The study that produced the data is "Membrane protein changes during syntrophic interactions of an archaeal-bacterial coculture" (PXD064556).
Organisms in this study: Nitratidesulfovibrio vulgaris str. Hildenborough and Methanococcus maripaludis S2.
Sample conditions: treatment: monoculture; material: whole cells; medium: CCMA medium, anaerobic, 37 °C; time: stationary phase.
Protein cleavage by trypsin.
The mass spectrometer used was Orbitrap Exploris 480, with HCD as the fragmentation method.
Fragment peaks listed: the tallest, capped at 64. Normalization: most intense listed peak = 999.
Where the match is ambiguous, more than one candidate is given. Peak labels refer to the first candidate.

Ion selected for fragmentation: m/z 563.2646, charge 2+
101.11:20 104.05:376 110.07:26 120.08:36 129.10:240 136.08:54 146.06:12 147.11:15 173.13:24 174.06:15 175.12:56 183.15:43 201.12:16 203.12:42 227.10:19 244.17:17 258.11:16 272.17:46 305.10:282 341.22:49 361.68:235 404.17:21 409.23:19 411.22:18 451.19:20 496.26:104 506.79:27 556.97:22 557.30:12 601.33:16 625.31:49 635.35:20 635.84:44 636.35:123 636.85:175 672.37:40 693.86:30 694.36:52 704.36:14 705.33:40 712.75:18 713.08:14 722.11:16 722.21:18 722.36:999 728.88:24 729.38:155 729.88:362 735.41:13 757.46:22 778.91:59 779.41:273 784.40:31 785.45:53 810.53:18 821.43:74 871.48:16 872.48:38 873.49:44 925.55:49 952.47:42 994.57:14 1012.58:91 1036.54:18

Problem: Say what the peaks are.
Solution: [(175.12, "y1"), (272.17, "y2"), (409.23, "y3"), (496.26, "y4"), (625.31, "y5"), (722.36, "y6"), (361.68, "y6^2"), (821.43, "y7"), (411.22, "y7^2"), (952.47, "y8"), (174.06, "b1"), (305.10, "b2"), (404.17, "b3"), (705.33, "y6-NH3"), (146.06, "a1"), (227.10, "int(PE)"), (451.19, "int(PESH)"), (104.05, "imm(M)"), (110.07, "imm(H)")]

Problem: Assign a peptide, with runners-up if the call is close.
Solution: {"[+42.0106]-MMVPESHPR": "near certain, 99%"}

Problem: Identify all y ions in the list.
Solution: y1, y2, y3, y4, y5, y6, y7 and y8.

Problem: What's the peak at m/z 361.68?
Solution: The peak at m/z 361.68 is the ion y6^2, which here means the last 6 residues (PESHPR), charge 2+.

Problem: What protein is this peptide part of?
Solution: 4-phosphopantoate--beta-alanine ligase (MMP1306, Q6LXP3, Methanococcus maripaludis), residues 1 to 9.

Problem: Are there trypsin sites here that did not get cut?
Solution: It has none.